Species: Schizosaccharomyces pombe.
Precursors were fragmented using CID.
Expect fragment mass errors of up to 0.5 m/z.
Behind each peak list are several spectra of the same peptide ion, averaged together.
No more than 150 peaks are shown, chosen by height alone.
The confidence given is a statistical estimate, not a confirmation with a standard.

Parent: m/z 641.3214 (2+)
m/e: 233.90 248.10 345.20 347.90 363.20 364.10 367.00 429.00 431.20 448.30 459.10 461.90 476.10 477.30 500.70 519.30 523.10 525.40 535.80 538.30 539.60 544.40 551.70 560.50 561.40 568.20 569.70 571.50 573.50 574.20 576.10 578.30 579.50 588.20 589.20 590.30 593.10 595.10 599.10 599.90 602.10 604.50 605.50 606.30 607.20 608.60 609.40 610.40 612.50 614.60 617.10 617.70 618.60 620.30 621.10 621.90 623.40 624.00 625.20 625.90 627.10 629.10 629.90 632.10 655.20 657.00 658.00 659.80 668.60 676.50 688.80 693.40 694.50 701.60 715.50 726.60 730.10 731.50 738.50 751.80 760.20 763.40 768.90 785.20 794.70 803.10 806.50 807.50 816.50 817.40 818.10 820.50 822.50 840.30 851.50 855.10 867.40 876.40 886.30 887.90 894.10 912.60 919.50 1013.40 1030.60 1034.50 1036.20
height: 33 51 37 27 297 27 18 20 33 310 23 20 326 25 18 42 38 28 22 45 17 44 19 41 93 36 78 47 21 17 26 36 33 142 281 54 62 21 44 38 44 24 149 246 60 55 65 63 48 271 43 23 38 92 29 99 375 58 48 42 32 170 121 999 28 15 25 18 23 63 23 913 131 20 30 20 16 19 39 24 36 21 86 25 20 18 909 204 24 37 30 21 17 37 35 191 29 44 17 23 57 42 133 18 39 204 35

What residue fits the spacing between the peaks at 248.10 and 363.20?
Gap of 115.10 observed, consistent with residue mass 115.03 for aspartate (D).

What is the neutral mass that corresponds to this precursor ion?
First m/z − 1.00728, then × 2: 1280.628 Da.

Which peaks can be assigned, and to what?
448.30 is y4 | 519.30 is y5 | 606.30 is y6 | 693.40 is y7 | 806.50 is y8 | 919.50 is y9 | 1034.50 is y10 | 561.40 is y11^2+ | 248.10 is b2 | 363.20 is b3 | 476.10 is b4 | 589.20 is b5 | 431.20 is y4-17 | 588.20 is y6-18 | 632.10 is precursor-18^2+ | 364.10 is b3 13C | 477.30 is b4 13C | 590.30 is b5 13C | 607.20 is y6 13C | 694.50 is y7 13C | 807.50 is y8 13C

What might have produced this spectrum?
* C[Carbamidomethyl]SDIISSATLSK, 99%